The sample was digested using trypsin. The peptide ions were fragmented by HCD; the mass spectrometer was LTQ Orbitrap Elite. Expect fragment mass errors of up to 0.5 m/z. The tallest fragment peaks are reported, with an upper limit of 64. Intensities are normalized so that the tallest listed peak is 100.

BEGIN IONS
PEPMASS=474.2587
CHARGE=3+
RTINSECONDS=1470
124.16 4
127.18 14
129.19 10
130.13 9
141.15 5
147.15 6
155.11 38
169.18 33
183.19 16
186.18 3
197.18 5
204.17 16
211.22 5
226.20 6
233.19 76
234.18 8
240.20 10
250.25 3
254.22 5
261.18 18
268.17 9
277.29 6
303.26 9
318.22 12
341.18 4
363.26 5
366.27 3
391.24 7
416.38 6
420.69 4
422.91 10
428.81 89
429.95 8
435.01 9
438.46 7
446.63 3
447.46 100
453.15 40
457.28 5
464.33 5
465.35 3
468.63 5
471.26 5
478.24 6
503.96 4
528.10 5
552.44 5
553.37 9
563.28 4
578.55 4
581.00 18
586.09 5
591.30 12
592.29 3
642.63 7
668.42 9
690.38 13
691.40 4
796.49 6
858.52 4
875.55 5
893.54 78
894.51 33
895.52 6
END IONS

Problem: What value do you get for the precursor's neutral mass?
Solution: It comes to 1419.754 Da, via (m/z − 1.00728) × 3.

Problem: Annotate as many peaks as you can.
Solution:
y1+	147.15
y2+	204.17
y3+	303.26
y4+	416.38
y5+	553.37
y6+	668.42
y7+	796.49
y8+	893.54
y8++	447.46
y10++	552.44
y11++	581.00
b2+	261.18
b3+	318.22
b8++	435.01
y1-H2O+	129.19
y2-H2O+	186.18
y8-H2O+	875.55
a2+	233.19
y8+ M+1	894.51

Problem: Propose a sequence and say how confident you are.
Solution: M(+15.99)IGPIPQDHIVGK [99%]

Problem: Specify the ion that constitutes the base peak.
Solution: The annotation at m/z 447.46 is y8++, which stands for the last 8 residues (PQDHIVGK), charge 2+.

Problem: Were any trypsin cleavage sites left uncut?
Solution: No, none.